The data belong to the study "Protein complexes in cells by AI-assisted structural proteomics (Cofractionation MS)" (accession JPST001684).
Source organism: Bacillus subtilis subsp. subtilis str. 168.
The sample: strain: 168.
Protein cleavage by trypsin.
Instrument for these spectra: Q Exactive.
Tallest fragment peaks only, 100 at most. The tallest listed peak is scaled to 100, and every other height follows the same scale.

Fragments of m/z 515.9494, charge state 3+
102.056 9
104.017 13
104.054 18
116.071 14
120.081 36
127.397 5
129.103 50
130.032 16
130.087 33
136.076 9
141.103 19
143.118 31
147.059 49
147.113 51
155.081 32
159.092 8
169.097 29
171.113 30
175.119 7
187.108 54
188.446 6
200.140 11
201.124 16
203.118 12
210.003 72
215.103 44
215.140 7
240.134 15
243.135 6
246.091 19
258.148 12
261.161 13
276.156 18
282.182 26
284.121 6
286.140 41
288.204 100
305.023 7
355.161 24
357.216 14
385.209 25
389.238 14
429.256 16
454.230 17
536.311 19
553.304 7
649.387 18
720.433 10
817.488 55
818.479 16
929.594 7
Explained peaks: 147.11 is y1 +K | 187.11 is b2 +VS | 258.15 is b3 +A | 357.22 is b4 +V | 129.10 is y1-H2O | 130.09 is y1-NH3 | 159.09 is y3-H2O 2+ | 169.10 is b2-H2O | 240.13 is b3-H2O | 104.05 is immonium M
Top hit: VSAVGAGIM[Oxidation]GVPGVTSK
Chance of being right: 0.90
Modifications: oxidation on M9 | Elemental formula: C66H116N18O22S | Calculated monoisotopic mass: 1544.8232 Da | Mass error: +2.0 ppm | Cleavages seen: 4 of 16